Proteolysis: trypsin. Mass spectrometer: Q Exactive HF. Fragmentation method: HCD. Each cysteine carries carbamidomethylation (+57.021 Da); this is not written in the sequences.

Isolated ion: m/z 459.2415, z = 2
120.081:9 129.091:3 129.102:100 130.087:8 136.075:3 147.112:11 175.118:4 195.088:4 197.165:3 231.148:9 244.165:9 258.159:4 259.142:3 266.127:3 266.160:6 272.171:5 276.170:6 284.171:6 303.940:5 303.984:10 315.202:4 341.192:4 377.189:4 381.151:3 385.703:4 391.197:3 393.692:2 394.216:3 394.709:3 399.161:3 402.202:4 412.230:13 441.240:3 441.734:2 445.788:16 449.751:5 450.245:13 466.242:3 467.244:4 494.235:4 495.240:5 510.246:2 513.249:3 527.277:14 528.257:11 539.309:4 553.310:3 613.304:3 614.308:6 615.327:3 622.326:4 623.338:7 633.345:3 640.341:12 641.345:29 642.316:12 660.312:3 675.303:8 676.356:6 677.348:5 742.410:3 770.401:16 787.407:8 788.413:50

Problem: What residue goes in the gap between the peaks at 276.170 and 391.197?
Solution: The distance between the peaks is 115.027, which fits the residue mass of aspartate (D), 115.027.

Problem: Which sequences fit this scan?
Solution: FKDPN(deam)APK [strong]

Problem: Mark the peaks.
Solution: 147.112 [y1 +K], 244.165 [y2 +P], 315.202 [y3 +A], 527.277 [y5 +PN(deam)], 642.316 [y6 +D], 770.401 [y7 +K], 385.703 [y7²⁺], 276.170 [b2 +FK], 391.197 [b3 +D], 129.102 [y1-H2O], 130.087 [y1-NH3], 258.159 [b2-H2O], 259.142 [b2-NH3], 120.081 [imm(F)]

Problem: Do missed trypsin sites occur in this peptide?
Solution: The missed-cleavage count is 1, with no cut after K2.

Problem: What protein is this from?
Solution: High mobility group protein B1 (HMGB1, P09429), residues 89 to 96; it is shared, with other genes numbering 2.

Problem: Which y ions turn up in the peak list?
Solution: y1, y2, y3, y5, y6 and y7.

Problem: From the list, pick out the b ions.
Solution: b2 and b3.